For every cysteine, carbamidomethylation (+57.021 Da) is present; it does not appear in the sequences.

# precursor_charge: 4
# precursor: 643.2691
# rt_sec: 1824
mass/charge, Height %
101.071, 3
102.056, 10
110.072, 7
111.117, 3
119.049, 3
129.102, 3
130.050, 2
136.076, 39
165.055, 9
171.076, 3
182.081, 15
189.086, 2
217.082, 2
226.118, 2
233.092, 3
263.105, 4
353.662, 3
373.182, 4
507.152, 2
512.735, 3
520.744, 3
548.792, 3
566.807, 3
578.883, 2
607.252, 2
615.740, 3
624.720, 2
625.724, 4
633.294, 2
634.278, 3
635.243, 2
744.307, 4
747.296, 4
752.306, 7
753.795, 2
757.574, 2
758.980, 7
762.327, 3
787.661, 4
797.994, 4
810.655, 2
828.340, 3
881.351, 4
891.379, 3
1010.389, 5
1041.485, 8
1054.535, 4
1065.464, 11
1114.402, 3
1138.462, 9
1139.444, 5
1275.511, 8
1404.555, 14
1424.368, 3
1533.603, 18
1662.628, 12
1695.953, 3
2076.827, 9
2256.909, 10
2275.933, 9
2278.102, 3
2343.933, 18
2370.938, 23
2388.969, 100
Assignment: SERYSEEEQHEEEEERPTNY
Match confidence: almost certain
Modified residues: none; Precursor mass error: -0.2 ppm; Bonds covered: 14 of 19; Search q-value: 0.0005; From protein: Adenomatous polyposis coli protein (Apc, Q61315); Position in protein: 1142-1161
Explained peaks: 2388.969 b19+, 136.076 Y immonium, 2370.938 b19-H2O+, 1533.603 b12+, 182.081 y1+, 1404.555 b11+, 1662.628 b13+, 2256.909 b18-H2O+, 102.056 E immonium, 1138.462 b9+, 2076.827 b16+, 1275.511 b10+, 110.072 H immonium, 752.306 b6+, 758.980 b18+++, 1010.389 b8+, 881.351 b7+, 373.182 b3+, 891.379 y7-NH3+, 101.071 Q immonium, 762.327 y6-NH3+, 828.340 y19+++, 189.086 a2+, 217.082 b2+, 633.294 y5-NH3+

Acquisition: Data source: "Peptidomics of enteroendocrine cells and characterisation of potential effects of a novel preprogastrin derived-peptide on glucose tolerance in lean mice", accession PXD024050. Biological source: Mus musculus. The peptides were not produced by a protease digestion step. MS instrument: Q Exactive.